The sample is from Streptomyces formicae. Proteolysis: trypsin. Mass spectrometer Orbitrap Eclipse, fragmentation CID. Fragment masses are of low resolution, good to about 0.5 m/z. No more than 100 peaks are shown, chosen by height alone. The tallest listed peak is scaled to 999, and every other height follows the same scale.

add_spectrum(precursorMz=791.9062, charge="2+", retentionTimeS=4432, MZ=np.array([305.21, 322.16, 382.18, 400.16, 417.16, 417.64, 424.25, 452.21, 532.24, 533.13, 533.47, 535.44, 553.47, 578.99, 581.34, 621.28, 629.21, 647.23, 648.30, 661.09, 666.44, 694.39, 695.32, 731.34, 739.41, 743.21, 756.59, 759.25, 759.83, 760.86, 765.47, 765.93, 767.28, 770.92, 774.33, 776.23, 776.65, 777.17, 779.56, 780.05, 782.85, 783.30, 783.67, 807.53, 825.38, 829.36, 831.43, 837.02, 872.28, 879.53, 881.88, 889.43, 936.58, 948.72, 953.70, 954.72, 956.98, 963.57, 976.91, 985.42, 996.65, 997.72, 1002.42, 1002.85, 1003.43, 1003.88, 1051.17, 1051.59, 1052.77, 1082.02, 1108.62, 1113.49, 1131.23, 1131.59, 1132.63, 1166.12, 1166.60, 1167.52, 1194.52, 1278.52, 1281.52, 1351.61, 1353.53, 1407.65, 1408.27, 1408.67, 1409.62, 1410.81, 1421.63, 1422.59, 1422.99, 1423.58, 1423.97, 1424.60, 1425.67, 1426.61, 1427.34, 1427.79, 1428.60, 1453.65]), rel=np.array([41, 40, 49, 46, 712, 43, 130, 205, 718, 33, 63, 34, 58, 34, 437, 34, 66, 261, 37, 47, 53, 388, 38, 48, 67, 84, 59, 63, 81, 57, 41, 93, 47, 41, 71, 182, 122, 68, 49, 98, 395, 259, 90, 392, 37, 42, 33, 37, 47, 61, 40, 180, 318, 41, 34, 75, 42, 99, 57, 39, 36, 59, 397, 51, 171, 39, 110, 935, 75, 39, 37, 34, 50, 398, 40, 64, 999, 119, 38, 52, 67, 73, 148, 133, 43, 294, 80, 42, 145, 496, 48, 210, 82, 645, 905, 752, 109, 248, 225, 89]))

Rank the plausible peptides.
- [TMTpro]-FELLEDDNQR	near certain, 99%

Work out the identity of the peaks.
417.16 (y3), 532.24 (y4), 647.23 (y5), 776.23 (y6), 889.43 (y7), 1002.42 (y8), 1131.59 (y9), 452.21 (b1), 581.34 (b2), 694.39 (b3), 807.53 (b4), 936.58 (b5), 1051.59 (b6), 1166.60 (b7), 1408.67 (b9), 400.16 (y3-NH3), 629.21 (y5-H2O), 759.25 (y6-NH3), 872.28 (y7-NH3), 985.42 (y8-NH3), 1113.49 (y9-H2O), 424.25 (a1), 553.47 (a2), 666.44 (a3), 779.56 (a4), 782.85 (precursor-H2O++), 533.13 (y4 13C), 648.30 (y5 13C), 695.32 (b3 13C), 1052.77 (b6 13C), 1132.63 (y9 13C), 1167.52 (b7 13C), 1409.62 (b9 13C)

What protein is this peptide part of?
CO dehydrogenase accessory protein CooC (Nickel insertion) (KY5_4349c, A0A291QCY7), residues 254 to 263.